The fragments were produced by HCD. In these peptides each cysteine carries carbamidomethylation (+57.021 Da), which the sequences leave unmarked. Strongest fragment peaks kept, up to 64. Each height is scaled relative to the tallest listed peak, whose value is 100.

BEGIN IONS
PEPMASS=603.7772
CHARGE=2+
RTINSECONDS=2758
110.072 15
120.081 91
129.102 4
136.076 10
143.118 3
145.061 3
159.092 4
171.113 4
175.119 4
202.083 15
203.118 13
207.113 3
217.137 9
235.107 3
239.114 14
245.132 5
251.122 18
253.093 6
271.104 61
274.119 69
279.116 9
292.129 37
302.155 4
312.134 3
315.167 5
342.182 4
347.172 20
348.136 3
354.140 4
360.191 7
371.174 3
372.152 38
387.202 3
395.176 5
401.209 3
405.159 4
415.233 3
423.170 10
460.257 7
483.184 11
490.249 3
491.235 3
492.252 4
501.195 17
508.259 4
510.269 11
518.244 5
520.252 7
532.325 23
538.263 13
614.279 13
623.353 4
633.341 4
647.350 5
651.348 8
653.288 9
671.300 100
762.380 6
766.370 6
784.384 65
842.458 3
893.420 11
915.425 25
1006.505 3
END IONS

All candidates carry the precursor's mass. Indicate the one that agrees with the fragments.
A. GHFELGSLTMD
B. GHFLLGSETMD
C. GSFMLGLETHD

C fits best. Matches among the b and y ions: 0 for A, 0 for B and 10 for C.

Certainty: 0.99
Peak identities: {"y2": 271.104, "y3": 372.152, "y4": 501.195, "y5": 614.279, "y6": 671.300, "y7": 784.384, "y8": 915.425, "b2": 145.061, "b3": 292.129, "b4": 423.170, "y2-H2O": 253.093, "y3-H2O": 354.140, "y4-H2O": 483.184, "y6-H2O": 653.288, "y7-H2O": 766.370, "b3-H2O": 274.119, "b4-H2O": 405.159, "b5-H2O": 518.244, "a4": 395.176, "int. LG-CO": 143.118, "int. LG": 171.113, "int. SF-CO": 207.113, "int. ML-CO": 217.137, "int. SF": 235.107, "int. TH": 239.114, "int. ML": 245.132, "int. FM-CO": 251.122, "int. FM": 279.116, "int. MLG": 302.155, "immonium H": 110.072, "immonium F": 120.081}